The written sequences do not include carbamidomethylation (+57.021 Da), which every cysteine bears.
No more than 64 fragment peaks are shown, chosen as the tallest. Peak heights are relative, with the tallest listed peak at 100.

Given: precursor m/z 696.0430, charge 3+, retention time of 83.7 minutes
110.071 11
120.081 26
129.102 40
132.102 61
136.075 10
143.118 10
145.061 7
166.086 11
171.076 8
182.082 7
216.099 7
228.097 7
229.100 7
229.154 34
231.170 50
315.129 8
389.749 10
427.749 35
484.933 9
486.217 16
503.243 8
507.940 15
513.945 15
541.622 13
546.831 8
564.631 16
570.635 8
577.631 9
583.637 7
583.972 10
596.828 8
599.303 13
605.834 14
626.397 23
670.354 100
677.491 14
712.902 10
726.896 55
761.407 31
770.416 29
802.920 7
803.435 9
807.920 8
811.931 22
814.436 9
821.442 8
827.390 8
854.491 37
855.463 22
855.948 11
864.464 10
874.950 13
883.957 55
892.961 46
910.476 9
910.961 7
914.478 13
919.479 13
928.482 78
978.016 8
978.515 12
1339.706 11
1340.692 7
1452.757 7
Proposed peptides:
1. RKVLEPMPSTAEISTSGAVL - 0.98
Formula: C90H156N24O30S; Intensity explained: 61%; Source protein: Contactin-1 (CNTN1, Q12860); Species: Homo sapiens; Order not shown by the fragments: R1-E5, P6-M7, P8-A11, T15-G17
Peak annotations:
132.102  y1
145.061  int(SG)
216.099  int(SGA)
229.100  int(PM)
231.170  y2
427.749  b7^2
486.217  int(PSTAE)
596.828  b11-18^2
599.303  int(PSTAEI)
605.834  b11^2
626.397  b5
670.354  b12^2
726.896  b13^2
761.407  b14-18^2
770.416  b14^2
811.931  b15-18^2
854.491  b7
883.957  b17-18^2
892.961  b17^2
919.479  b18-18^2
928.482  b18^2
978.016  b19^2
978.515  b19^2 13C
1339.706  b12

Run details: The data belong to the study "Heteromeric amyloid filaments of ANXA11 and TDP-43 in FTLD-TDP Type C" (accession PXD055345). The sample comes from Homo sapiens. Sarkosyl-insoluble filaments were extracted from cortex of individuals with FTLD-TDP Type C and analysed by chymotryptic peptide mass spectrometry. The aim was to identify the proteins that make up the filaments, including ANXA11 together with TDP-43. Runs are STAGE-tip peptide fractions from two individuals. The proteins were cleaved with chymotrypsin. Spectra were recorded on Q Exactive Plus using HCD fragmentation.